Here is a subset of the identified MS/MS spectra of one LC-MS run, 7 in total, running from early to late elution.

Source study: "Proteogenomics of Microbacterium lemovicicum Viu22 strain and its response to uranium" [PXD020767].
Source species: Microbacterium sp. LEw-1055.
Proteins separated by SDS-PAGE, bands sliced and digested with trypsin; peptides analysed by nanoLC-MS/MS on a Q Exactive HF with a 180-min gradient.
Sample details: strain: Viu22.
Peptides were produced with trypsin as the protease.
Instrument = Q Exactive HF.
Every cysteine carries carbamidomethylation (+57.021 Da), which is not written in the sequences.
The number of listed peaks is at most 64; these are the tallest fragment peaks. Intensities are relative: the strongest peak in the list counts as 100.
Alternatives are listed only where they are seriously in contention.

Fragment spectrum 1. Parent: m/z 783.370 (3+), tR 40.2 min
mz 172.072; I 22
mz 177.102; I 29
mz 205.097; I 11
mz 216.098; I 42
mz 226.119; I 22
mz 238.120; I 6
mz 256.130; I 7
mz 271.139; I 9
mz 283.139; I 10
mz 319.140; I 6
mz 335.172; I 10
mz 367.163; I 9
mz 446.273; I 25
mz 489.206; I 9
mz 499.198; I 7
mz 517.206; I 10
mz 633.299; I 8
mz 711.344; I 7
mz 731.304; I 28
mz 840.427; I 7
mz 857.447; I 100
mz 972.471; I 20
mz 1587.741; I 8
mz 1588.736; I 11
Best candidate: SAGFGNVQPGTCTVDPNAEGNKK
Reliability: 90%
Modified residues: only the fixed ones
Calculated mass: 2347.0863 Da
Order not fixed by the main ion series: S1-G3, F4-V7, P9-V14, P16-E19, G20-K23
Matched peaks: 172.07 (int GN); 177.10 (int GF-CO); 205.10 (int GF); 216.10 (b3); 226.12 (int QP); 238.12 (int PGT-H2O); 256.13 (int PGT); 271.14 (int GNV); 283.14 (int QPG); 319.14 (int FGN); 446.27 (y4); 517.21 (b6-NH3); 633.30 (b7); 840.43 (y8-NH3); 857.45 (y8); 972.47 (y9); 1587.74 (y15); 1588.74 (y15 13C)

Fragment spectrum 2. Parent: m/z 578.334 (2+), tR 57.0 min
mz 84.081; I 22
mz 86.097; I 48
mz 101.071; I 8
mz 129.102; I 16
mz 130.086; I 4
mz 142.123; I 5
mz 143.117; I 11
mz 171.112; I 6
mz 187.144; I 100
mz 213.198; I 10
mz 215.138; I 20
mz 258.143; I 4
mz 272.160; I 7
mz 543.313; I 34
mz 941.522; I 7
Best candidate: TIGVLEPGIEK
Reliability: 90%
Modified residues: none
Calculated mass: 1154.6547 Da
Order not fixed by the main ion series: T1-I2, V4-E6, P7-K11
Matched peaks: 84.08 (imm(K-NH3)); 86.10 (imm(L/I)); 129.10 (y1-H2O); 130.09 (y1-NH3); 143.12 (int IG-CO); 171.11 (int IG); 187.14 (a2); 215.14 (b2); 258.14 (y2-H2O); 272.16 (b3); 543.31 (y5); 941.52 (y9)

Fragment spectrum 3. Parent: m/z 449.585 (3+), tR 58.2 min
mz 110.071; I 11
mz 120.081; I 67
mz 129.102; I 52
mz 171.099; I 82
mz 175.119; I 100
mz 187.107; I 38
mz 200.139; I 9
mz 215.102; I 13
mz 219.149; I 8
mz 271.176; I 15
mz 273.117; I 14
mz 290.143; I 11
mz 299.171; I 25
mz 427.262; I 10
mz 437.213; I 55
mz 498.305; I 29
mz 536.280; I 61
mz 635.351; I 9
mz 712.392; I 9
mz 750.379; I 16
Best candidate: AKAAGVVDVVFDR
Reliability: 99%
Modified residues: none
Calculated mass: 1345.7354 Da
Order not fixed by the main ion series: A1-K2, A4-V6
Matched peaks: 120.08 (imm(F)); 175.12 (y1); 187.11 (int VD-CO); 200.14 (b2); 215.10 (int VD); 271.18 (b3); 273.12 (y2-NH3); 290.14 (y2); 299.17 (int AAGV); 437.21 (y3); 498.31 (b6); 536.28 (y4); 635.35 (y5); 712.39 (b8); 750.38 (y6)

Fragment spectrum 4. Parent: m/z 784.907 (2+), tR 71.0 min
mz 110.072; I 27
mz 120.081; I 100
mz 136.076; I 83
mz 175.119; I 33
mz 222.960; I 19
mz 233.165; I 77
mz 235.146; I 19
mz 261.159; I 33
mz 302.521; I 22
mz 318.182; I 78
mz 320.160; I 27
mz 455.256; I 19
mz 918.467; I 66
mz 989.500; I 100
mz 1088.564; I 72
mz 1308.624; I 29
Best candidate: LFGYVASGVVANESR
Reliability: 90%
Modified residues: none
Calculated mass: 1567.7995 Da
Order not fixed by the main ion series: L1-F2, S7-S14
Matched peaks: 120.08 (imm(F)); 136.08 (imm(Y)); 175.12 (y1); 233.17 (a2); 261.16 (b2); 318.18 (b3); 320.16 (int GYV); 918.47 (y9); 989.50 (y10); 1088.56 (y11)

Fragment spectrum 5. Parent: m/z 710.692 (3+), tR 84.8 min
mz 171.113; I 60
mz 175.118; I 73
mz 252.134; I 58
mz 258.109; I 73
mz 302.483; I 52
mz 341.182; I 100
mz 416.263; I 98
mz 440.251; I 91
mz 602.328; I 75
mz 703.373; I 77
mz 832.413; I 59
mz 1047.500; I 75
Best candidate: EQPTAAVISSVSQETADAVAR
Reliability: 90%
Modified residues: none
Calculated mass: 2129.0600 Da
Order not fixed by the main ion series: E1-Q2, P3-V11, S12-Q13, A16-D17, A18-A20
Matched peaks: 171.11 (int AV); 175.12 (y1); 258.11 (b2); 341.18 (int PTAA); 416.26 (y4); 440.25 (int PTAAV); 602.33 (y6); 703.37 (y7); 832.41 (y8); 1047.50 (y10)

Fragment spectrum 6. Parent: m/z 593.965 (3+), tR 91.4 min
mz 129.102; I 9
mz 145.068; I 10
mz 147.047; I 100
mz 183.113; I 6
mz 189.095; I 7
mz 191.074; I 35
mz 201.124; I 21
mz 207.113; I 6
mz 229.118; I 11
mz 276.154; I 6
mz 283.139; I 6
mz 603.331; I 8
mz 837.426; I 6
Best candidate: EVLGFDPGQSFVVEEK
Reliability: 90%
Modified residues: none
Calculated mass: 1778.8727 Da
Order not fixed by the main ion series: E1-V2, L3-Q9, S10-F11, V12-E14, E15-K16
Matched peaks: 129.10 (y1-H2O); 201.12 (a2); 229.12 (b2); 276.15 (y2); 283.14 (int PGQ); 603.33 (y5); 837.43 (y7)

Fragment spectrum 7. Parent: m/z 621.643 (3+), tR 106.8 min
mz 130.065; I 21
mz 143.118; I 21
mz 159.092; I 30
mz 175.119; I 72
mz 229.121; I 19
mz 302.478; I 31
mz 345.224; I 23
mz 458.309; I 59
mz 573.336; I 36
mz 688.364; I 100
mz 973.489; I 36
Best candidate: WSSTSDLIDGIDDLAVR
Reliability: 90%
Modified residues: none
Calculated mass: 1861.9058 Da
Order not fixed by the main ion series: W1-I8, D9-I11, A15-V16
Matched peaks: 159.09 (imm(W)); 175.12 (y1); 229.12 (int DL); 345.22 (y3); 458.31 (y4); 573.34 (y5); 688.36 (y6); 973.49 (y9)